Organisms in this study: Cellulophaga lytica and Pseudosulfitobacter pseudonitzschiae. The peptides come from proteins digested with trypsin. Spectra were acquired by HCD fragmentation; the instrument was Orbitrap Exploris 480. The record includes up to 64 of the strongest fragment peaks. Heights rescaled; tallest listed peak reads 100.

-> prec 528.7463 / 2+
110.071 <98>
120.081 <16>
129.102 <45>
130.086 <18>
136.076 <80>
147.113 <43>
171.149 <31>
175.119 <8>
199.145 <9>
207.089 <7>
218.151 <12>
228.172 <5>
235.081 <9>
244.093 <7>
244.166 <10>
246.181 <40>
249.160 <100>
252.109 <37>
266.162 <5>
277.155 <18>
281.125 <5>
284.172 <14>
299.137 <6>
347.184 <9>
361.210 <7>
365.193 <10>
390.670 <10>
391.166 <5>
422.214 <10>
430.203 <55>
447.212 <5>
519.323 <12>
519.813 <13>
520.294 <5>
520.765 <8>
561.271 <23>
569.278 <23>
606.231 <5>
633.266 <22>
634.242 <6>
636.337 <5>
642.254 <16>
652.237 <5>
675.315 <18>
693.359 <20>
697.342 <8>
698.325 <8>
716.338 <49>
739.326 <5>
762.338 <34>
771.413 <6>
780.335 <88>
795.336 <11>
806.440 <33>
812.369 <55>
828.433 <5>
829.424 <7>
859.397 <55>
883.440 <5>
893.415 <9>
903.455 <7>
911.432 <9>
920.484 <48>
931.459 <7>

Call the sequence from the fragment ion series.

Precursor m/z 528.7463 at 2+ works out to 1055.478 Da neutral mass.

y ladder as read from the C-terminus, with water plus a proton (19.018) as the base:
y1 147.113: +128.095 = K
y2 284.172: +137.059 = H
y(n) 633.266: +349.094 = an unread stretch
y(n) 780.335: +147.069 = F
y(n) 893.415: +113.080 = L/I
From the final y ion to the full peptide (MH+): 163.07 = Y

What the steps support is YLF(349.094 Da)HK; they leave the rest open. Each L may be isoleucine.

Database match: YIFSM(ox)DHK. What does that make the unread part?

349.094: SM(ox)D, 349.094 by calculation
The whole peptide comes to 1055.475 Da, against 1055.478 measured.

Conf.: very strong, 99%
Fragment annotation: 147.113 y1 | 284.172 y2 | 633.266 y5 | 780.335 y6 | 390.670 y6^2 | 893.415 y7 | 447.212 y7^2 | 277.155 b2 | 129.102 y1-H2O | 130.086 y1-NH3 | 266.162 y2-H2O | 716.338 y6-CH4SO | 829.424 y7-CH4SO | 249.160 a2 | 110.071 immonium H | 120.081 immonium F | 136.076 immonium Y